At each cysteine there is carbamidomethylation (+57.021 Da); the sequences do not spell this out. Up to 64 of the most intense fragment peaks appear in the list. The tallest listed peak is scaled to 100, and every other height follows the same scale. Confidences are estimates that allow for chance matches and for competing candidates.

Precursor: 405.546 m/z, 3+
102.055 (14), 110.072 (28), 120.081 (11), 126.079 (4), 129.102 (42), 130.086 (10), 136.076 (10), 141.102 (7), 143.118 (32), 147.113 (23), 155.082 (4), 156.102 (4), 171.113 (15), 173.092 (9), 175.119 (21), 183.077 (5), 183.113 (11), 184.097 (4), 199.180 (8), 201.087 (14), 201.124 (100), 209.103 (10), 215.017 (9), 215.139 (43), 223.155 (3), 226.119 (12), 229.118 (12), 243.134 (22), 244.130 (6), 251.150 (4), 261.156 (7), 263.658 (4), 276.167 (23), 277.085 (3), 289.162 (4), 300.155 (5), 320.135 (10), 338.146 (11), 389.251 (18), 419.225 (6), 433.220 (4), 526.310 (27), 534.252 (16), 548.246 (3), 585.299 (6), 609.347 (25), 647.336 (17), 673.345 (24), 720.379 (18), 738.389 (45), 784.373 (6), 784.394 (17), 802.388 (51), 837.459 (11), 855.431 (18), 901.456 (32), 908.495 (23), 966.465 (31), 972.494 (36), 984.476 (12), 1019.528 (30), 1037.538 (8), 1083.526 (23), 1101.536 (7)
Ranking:
#1 IEAVEM[Oxidation]HLTR, probability 0.99
Molecular formula: C51H87N15O17S
Monoisotopic mass: 1213.6125 Da
Protein: General transcription factor 3C polypeptide 4 (GTF3C4, Q9UKN8)
Position in protein: 676-685
Species: Homo sapiens
Explained peaks: imm. E = 102.055, imm. H = 110.072, y1 = 175.119, a2 = 215.139, b2 = 243.134, y4^2 = 263.658, y2 = 276.167, int(EAV) = 300.155, y3 = 389.251, y4 = 526.310, y5-CH4SO = 609.347, y5 = 673.345, y6-CH4SO = 738.389, y6-H2O = 784.373, y6 = 802.388, y7-CH4SO = 837.459, y7 = 901.456, y8-CH4SO = 908.495, y8 = 972.494, y9-CH4SO = 1037.538, y9-H2O = 1083.526, y9 = 1101.536

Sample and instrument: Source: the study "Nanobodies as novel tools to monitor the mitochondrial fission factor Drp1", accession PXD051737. The sample under study is from Homo sapiens. Sample conditions: strain: HEK293; material: cell lysate pull-down (bound fraction); extract: nanotrap immunoprecipitation. Digested with trypsin. MS used: Q Exactive HF. Processing: isotope clusters collapsed and converted to charge 1; other peaks left as measured.